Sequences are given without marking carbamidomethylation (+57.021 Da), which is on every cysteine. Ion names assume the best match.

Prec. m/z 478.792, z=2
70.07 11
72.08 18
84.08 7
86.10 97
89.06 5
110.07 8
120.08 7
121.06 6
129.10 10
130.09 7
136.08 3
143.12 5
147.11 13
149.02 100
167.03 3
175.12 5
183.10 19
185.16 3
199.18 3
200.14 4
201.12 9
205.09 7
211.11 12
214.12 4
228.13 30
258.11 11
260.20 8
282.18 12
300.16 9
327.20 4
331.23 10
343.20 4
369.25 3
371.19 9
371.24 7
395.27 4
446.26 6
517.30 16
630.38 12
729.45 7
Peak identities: y1+ at 147.11 | y2+ at 260.20 | y3+ at 331.23 | y4+ at 446.26 | y5+ at 517.30 | y6+ at 630.38 | y7+ at 729.45 | b2+ at 228.13 | b3+ at 327.20 | y1-H2O+ at 129.10 | y1-NH3+ at 130.09 | b2-NH3+ at 211.11 | a2+ at 200.14 | internal-NV at 214.12 | internal-ADA at 258.11 | internal-LAD at 300.16 | internal-LADA at 371.19 | imm. V at 72.08 | imm. K-NH3 at 84.08 | imm. L/I at 86.10
Top candidate: LNVLADALK (very strong)
Molecular formula: C43H77N11O13
Calculated monoisotopic mass: 955.5702 Da
Explained intensity: 57%
Bond coverage: 7 of 8
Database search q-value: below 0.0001
Protein match: Putative 30s ribosomal protein S8 (G4VGR1)
Taxon: Schistosoma mansoni
Observed mass: 955.569 Da
Stretches of unproven order: L1-N2

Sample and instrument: The biological material was derived from Schistosoma mansoni. Proteolysis was carried out with trypsin.